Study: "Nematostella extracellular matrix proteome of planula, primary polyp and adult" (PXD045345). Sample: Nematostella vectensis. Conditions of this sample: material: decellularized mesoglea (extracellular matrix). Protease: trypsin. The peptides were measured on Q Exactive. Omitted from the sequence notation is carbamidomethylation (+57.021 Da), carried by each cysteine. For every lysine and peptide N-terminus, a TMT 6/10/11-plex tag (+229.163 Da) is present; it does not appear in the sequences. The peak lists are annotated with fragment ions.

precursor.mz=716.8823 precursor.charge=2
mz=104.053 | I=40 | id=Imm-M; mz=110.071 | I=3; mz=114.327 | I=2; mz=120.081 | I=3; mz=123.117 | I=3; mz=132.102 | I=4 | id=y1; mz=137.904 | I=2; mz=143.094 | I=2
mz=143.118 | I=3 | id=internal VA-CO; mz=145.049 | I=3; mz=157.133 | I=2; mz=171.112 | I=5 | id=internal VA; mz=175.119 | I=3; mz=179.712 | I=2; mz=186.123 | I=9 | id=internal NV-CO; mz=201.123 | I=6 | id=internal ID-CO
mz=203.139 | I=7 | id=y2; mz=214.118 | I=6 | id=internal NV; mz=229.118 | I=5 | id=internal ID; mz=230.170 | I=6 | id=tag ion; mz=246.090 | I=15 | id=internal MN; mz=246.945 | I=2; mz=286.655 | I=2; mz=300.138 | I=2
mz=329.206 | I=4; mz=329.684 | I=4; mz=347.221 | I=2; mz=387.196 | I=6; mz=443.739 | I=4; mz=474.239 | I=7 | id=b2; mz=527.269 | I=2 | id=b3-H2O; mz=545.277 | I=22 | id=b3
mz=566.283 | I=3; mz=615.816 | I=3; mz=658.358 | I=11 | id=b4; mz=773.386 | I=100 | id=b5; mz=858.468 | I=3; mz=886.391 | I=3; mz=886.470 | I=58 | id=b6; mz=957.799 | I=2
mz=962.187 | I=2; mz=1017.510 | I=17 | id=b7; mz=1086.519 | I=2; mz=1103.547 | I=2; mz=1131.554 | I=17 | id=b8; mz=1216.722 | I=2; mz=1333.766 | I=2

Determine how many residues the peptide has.
11 residues.

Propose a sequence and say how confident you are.
DEAIDLMNVAL
Certainty: 99%

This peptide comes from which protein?
Propionyl-CoA carboxylase alpha chain, mitochondrial (NEMVEDRAFT_v1g171935, A7SLP5), residues 436 to 446.